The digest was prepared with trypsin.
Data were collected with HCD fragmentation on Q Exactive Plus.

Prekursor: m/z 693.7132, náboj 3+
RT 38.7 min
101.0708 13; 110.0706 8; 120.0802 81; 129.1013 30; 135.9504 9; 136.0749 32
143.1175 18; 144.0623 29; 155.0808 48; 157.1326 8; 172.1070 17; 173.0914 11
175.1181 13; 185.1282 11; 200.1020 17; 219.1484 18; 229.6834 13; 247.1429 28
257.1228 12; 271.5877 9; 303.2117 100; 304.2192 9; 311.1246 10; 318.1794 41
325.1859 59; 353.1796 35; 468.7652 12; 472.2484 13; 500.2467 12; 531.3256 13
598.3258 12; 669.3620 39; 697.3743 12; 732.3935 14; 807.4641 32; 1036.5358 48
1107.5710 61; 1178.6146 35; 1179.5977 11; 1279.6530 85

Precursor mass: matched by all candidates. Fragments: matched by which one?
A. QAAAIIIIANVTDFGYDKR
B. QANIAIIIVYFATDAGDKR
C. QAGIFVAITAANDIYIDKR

Answer: C
b and y ions matched: 3 for A, 3 for B and 11 for C.

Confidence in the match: near certain, 99%
Assigned peaks: 175.1181 = y1, 303.2117 = y2, 531.3256 = y4, 807.4641 = y6, 1036.5358 = y8, 1107.5710 = y9, 1178.6146 = y10, 1279.6530 = y11, 732.3935 = y13(2+), 200.1020 = b2, 257.1228 = b3, 353.1796 = b4-17, 500.2467 = b5-17, 598.3258 = b6-18, 669.3620 = b7-18, 101.0708 = a1, 172.1070 = a2, 155.0808 = int(TA-18), 157.1326 = int(AI-28), 173.0914 = int(TA), 185.1282 = int(AI), 219.1484 = int(FV-28), 247.1429 = int(FV), 318.1794 = int(GIF), 120.0802 = immonium F, 136.0749 = immonium Y